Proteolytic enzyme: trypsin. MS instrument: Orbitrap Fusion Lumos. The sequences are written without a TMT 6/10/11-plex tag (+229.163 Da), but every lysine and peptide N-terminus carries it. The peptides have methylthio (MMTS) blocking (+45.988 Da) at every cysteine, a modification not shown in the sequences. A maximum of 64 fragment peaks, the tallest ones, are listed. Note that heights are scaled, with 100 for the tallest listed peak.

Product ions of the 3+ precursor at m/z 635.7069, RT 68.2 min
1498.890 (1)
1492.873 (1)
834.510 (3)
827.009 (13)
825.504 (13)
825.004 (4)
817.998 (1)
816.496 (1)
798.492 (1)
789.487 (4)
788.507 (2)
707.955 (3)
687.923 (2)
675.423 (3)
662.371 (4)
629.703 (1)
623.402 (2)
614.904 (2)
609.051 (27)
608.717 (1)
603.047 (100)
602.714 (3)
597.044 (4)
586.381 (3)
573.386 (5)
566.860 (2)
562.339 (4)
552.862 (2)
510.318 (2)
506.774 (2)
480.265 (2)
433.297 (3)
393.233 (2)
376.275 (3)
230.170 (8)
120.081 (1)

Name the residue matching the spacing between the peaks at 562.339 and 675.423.
That is a gap of 113.084, so it matches leucine or isoleucine (L/I) (residue mass 113.084).

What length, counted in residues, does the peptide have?
Its length is 10 residues.

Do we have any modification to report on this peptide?
Yes, list phosphorylation on T4.

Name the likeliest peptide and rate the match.
YSVT[Phospho]KLIEGK
Match probability: 99%

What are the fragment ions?
603.047	parent-H3PO4³⁺
230.170	tag ion
573.386	y6²⁺
562.339	y3
662.371	b4-H3PO4
675.423	y4
433.297	y2
376.275	y1
707.955	y9-H3PO4²⁺
510.318	b5-H3PO4²⁺
566.860	b6-H3PO4²⁺
614.904	y7-H3PO4²⁺
788.507	y5
623.402	b7-H3PO4²⁺
687.923	b8-H3PO4²⁺
393.233	b1
480.265	b2
629.703	parent-H2O³⁺

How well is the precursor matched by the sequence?
By calculation the m/z is 635.7070, which means an error of -0.2 ppm.